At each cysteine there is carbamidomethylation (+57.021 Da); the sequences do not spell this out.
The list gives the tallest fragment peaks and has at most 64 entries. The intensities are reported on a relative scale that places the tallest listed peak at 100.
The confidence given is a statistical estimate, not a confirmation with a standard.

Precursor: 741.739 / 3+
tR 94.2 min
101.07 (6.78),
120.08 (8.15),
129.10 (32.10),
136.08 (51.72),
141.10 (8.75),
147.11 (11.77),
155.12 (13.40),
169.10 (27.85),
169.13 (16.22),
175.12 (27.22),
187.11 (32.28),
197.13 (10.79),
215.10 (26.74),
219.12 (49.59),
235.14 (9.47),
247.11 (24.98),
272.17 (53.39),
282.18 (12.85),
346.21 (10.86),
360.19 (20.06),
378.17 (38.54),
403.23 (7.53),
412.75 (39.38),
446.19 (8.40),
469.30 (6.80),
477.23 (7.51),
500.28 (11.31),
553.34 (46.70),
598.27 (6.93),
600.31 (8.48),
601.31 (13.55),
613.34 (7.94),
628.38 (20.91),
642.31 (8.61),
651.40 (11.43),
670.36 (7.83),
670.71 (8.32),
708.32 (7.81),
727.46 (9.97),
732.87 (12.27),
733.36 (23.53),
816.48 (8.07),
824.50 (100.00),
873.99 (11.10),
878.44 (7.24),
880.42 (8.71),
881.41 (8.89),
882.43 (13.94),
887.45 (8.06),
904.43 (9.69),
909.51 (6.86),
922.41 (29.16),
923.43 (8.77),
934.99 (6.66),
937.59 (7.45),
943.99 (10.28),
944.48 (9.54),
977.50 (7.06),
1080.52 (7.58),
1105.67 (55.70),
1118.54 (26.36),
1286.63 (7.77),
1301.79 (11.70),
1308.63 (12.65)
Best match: DVYVDSKDPVPALPVKVEPR - 0.99
Share of listed intensity explained: 62%
Cleavages seen: 12 of 19
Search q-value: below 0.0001
Precursor neutral mass: 2222.195 Da
Residues the ladder does not order: D1-V2, S6-D8, P9-V10, P11-A12, P14-V15, V17-E18
What each peak is: y(7) = 824.50; y(10) = 1105.67; y(2) = 272.17; immonium Y = 136.08; y(10) 2+ = 553.34; y(7) 2+ = 412.75; b(3) = 378.17; a(2) = 187.11; b(8) = 922.41; int. PA = 169.10; y(1) = 175.12; b(2) = 215.10; b(10) = 1118.54; y(5) = 628.38; int. PV-CO = 169.13; int. PAL = 282.18; y(12) = 1301.79; y(12) 2+ = 651.40; y(4) = 500.28; y(16) 2+ = 873.99; int. PV = 197.13; int. PA-CO = 141.10; int. DSKD = 446.19; y(15) 2+ = 816.48; b(12) = 1286.63; b(4) = 477.23; y(8) = 937.59; y(8) 2+ = 469.30

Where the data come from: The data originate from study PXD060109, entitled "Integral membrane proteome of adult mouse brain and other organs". Sample origin: Mus musculus. Sample conditions: genotype: wild type; material: heart; extract: integral membrane fraction (carbonate-extracted); time: adult. Protease used: trypsin.